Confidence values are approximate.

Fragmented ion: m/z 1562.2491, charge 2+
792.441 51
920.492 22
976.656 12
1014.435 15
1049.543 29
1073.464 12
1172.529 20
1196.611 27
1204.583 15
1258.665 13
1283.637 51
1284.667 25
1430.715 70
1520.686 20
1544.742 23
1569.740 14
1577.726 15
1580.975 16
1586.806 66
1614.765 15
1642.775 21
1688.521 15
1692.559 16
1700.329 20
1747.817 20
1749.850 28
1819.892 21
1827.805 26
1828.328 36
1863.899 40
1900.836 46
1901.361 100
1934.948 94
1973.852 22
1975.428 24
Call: YNDIANGNDLVANYGVFSFEQPYFIPR
Confidence: fairly confident
Formula: C145H203N35O43 | Precursor mass error: +2.0 ppm | Neutral mass: 3122.484 Da | Order taken from the database: Y1-V11, G15-V16, P22-R27
Annotated peaks:
792.441: y6+
920.492: y7+
1049.543: y8+
1073.464: b10-NH3+
1172.529: b11-NH3+
1196.611: y9+
1283.637: y10+
1430.715: y11+
1520.686: b14-NH3+
1586.806: y13+
1749.850: y14+
1863.899: y15+
1934.948: y16+

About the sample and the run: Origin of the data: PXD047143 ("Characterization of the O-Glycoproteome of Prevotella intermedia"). The sample comes from Prevotella intermedia ATCC 25611 = DSM 20706. Conditions of this sample: strain: ATCC 25611. Protease: trypsin. The mass spectrometer used for acquisition was Orbitrap Fusion Lumos.